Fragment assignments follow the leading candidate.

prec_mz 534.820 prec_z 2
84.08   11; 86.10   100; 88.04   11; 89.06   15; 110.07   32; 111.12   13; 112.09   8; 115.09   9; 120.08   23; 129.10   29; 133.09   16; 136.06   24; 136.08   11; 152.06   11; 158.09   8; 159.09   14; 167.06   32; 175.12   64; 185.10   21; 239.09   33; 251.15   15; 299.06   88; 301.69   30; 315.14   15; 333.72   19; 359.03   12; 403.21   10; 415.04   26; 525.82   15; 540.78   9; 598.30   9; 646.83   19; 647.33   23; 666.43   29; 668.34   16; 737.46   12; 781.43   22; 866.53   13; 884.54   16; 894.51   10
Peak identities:
m/z 175.12: y1 +R
m/z 666.43: y6
m/z 333.72: y6^2+
m/z 737.46: y7 +A
m/z 884.54: y8 +F
m/z 185.10: b1 +(fo)-R
m/z 403.21: b3 +FA
m/z 668.34: b6 +PPA
m/z 781.43: b7 +L
m/z 894.51: b8 +L
m/z 158.09: y1-NH3
m/z 315.14: b2-NH3
m/z 866.53: a8
m/z 525.82: parent-H2O^2+
m/z 86.10: L/I immonium
m/z 112.09: R-NH3 immonium
m/z 120.08: F immonium
ID: (fo)-RFAPPALLR, very likely, 85%
Mods: formylation on the N-terminus
Elemental formula: C50H81N15O11
Monoisotopic mass: 1067.6240 Da
Intensity explained: 45%
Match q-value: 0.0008
Protein match: Multifunctional fatty acid oxidation complex subunit alpha FadJ (CCNA_00074, A0A0H3C4F3)
Location: 704-712
Organism: Caulobacter vibrioides
Order not fixed by the main ion series: P4-A6

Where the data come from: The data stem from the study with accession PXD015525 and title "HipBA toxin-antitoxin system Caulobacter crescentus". Sample source (organism): Caulobacter vibrioides NA1000. Sample details: strain: NA1000; material: cells; genotype: wild type; time: exponential phase; medium: PYE; extract: SCX fraction, IMAC phosphopeptide enrichment. The sample was digested using trypsin. Fragmentation by HCD; spectra measured on Q Exactive.